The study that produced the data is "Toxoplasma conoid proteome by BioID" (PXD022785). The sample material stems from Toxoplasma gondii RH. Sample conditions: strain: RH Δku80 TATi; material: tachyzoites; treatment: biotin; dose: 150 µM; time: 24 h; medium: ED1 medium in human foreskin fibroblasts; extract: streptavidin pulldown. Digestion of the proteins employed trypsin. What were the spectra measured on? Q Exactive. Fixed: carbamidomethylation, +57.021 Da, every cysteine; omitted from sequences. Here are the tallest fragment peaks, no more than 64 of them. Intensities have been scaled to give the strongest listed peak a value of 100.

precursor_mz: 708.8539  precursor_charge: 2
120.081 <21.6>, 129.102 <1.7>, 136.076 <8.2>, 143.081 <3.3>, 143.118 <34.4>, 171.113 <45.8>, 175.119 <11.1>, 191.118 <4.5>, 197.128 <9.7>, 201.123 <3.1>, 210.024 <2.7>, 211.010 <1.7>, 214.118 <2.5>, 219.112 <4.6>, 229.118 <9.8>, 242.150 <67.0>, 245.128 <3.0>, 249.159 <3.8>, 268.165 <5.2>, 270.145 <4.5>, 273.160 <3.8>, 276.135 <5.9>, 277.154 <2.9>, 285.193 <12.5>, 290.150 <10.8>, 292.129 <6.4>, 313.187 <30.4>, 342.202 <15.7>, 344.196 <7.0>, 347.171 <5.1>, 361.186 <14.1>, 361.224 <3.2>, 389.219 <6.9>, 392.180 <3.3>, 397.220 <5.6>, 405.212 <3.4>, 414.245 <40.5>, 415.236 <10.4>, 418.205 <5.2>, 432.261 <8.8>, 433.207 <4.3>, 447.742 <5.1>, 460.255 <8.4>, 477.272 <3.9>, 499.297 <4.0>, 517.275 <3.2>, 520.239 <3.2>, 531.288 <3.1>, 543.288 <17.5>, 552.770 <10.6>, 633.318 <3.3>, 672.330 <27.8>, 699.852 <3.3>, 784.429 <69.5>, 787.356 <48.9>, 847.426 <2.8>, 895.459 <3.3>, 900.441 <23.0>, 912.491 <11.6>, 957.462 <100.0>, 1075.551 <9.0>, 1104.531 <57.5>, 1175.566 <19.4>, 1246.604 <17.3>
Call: AVAAFGLDEEPAAR (90%)
Formula: C62H97N17O21
Calculated mass: 1415.7045 Da
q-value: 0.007
Source protein: Acetyl-coA carboxylase (BN1205_071180, V4YZX5)
Organism: Toxoplasma gondii
Precursor neutral mass: 1415.693 Da
Residues the ladder does not order: A1-V2, P11-A13
Assigned peaks:
120.081 <21.6> "imm F", 129.102 <1.7> "?", 136.076 <8.2> "?", 143.081 <3.3> "int AA", 143.118 <34.4> "a(2)", 171.113 <45.8> "b(2)", 175.119 <11.1> "y(1)", 191.118 <4.5> "int AF-CO", 197.128 <9.7> "?", 201.123 <3.1> "int LD-CO", 210.024 <2.7> "?", 211.010 <1.7> "?", 214.118 <2.5> "?", 219.112 <4.6> "int AF", 229.118 <9.8> "int LD", 242.150 <67.0> "b(3)", 245.128 <3.0> "?", 249.159 <3.8> "?", 268.165 <5.2> "?", 270.145 <4.5> "?", 273.160 <3.8> "?", 276.135 <5.9> "int AFG", 277.154 <2.9> "?", 285.193 <12.5> "a(4)", 290.150 <10.8> "int AAF", 292.129 <6.4> "?", 313.187 <30.4> "b(4)", 342.202 <15.7> "?", 344.196 <7.0> "?", 347.171 <5.1> "int AAFG", 361.186 <14.1> "?", 361.224 <3.2> "?", 389.219 <6.9> "int VAAF", 392.180 <3.3> "?", 397.220 <5.6> "y(4)-NH3", 405.212 <3.4> "?", 414.245 <40.5> "y(4)", 415.236 <10.4> "?", 418.205 <5.2> "?", 432.261 <8.8> "a(5)", 433.207 <4.3> "int FGLD", 447.742 <5.1> "?", 460.255 <8.4> "b(5)", 477.272 <3.9> "?", 499.297 <4.0> "?", 517.275 <3.2> "b(6)", 520.239 <3.2> "?", 531.288 <3.1> "?", 543.288 <17.5> "y(5)", 552.770 <10.6> "y(10)++", 633.318 <3.3> "?", 672.330 <27.8> "y(6)", 699.852 <3.3> "prec-H2O++", 784.429 <69.5> "?", 787.356 <48.9> "y(7)", 847.426 <2.8> "?", 895.459 <3.3> "?", 900.441 <23.0> "y(8)", 912.491 <11.6> "?", 957.462 <100.0> "y(9)", 1075.551 <9.0> "?", 1104.531 <57.5> "y(10)", 1175.566 <19.4> "y(11)", 1246.604 <17.3> "y(12)"